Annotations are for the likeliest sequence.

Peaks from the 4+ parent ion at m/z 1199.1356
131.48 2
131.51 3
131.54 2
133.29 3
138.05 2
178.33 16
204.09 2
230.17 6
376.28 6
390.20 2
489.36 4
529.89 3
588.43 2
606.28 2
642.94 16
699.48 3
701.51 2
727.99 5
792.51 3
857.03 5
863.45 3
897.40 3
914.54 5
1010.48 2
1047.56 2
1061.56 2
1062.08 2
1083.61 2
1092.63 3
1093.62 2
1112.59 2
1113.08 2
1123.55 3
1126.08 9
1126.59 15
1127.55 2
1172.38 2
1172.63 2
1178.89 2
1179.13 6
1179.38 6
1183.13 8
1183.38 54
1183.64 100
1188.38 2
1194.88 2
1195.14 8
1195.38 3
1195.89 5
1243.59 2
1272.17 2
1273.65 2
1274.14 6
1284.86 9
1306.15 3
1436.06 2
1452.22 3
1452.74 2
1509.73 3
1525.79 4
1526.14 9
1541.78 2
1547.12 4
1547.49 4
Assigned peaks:
| m/z | ion |
|---|---|
| 642.94 | y7^2 |
| 1126.59 | b18^2 isotope |
| 1284.86 | y7 |
| 1126.08 | b18^2 |
| 1195.14 | parent-17^4 isotope |
| 1183.13 | parent-64^4 |
| 376.28 | y1 |
| 230.17 | intact tag |
| 857.03 | y11^2 |
| 914.54 | y12^2 |
| 727.99 | y9^2 |
| 489.36 | y2 |
| 897.40 | b6 |
| 1195.38 | parent-17^4 2nd isotope |
| 529.89 | y5^2 |
| 863.45 | b13^2 |
| 792.51 | y10^2 |
| 1092.63 | y15^2 |
| 699.48 | y8^2 |
| 588.43 | y3 |
| 1010.48 | b7 |
| 390.20 | b1 |
| 1061.56 | b17^2 |
| 606.28 | b3 |
| 1194.88 | parent-17^4 |
| 701.51 | y4 |
Peptide candidates:
1. [TMT6plex]-C[Carbamidomethyl]SEGSFLLTTFPRPVTVEPM[Oxidation]DQLDDEEGLPEK[TMT6plex]LVIK[TMT6plex], 99%
Calculated mass: 4792.5163 Da; Mass error: -0.6 ppm; Share of listed intensity explained: 32%; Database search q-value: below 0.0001; Taxon: Homo sapiens

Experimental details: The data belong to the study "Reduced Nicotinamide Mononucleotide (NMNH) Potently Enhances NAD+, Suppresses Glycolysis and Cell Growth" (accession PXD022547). The sample comes from Homo sapiens. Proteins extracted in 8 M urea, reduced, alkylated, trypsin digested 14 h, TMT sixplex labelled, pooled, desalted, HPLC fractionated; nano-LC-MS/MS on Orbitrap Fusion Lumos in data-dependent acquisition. Recorded for this sample: material: cultured cells. The digestion used trypsin. Note that the data were acquired on Orbitrap Fusion Lumos with HCD fragmentation.